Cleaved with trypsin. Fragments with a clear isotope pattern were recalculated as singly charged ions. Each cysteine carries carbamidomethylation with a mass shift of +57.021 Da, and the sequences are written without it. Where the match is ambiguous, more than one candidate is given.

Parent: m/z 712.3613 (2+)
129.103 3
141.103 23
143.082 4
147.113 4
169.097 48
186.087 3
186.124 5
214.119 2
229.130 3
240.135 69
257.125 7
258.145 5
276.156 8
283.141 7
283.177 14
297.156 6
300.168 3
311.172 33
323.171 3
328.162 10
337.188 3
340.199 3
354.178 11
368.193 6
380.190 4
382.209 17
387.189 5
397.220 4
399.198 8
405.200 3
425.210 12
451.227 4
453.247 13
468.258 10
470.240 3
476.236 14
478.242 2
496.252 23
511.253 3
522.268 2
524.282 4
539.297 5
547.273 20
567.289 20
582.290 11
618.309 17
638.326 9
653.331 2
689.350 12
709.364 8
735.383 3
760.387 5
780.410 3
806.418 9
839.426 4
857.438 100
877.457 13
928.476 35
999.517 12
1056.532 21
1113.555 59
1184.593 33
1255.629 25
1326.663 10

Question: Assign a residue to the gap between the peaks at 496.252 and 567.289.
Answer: The gap comes to 71.037. The residue that fits is alanine (A), residue mass 71.037.

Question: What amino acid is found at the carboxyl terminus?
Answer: Lysine, i.e. K.

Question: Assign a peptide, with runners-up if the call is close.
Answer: PAAAGGAAPAAAAAEEK 99%

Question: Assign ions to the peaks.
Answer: y1 (147.113), y2 (276.156), y3 (405.200), y4 (476.236), y5 (547.273), y6 (618.309), y7 (689.350), y8 (760.387), y9 (857.438), y10 (928.476), y11 (999.517), y12 (1056.532), y13 (1113.555), y14 (1184.593), y15 (1255.629), y16 (1326.663), b2 (169.097), b3 (240.135), b4 (311.172), b5 (368.193), b7 (496.252), b8 (567.289), b10 (735.383), b11 (806.418), b12 (877.457), y1-H2O (129.103), y2-H2O (258.145), y3-H2O (387.189), y9-H2O (839.426), b7-H2O (478.242), a2 (141.103), a4 (283.177), a5 (340.199), a7 (468.258), a8 (539.297), internal AA (143.082), internal AGG (186.087), internal AAA (214.119), internal AAGG (257.125), internal GAAP (297.156), internal PAAAA (382.209), internal PAAAAA (453.247)

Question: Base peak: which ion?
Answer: Ion y9 is the peak at m/z 857.438: the last 9 residues (PAAAAAEEK), charge 1+.

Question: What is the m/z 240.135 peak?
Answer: The ion b3 accounts for m/z 240.135: the first 3 residues (PAA), charge 1+.

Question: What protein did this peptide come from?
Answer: Large ribosomal subunit protein P2 (LOC118274965, Q8WQJ0, Spodoptera frugiperda), residues 72 to 88; number of other genes with the same peptide: 1.

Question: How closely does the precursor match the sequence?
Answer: The theoretical m/z is 712.3624, which gives an error of -1.6 ppm.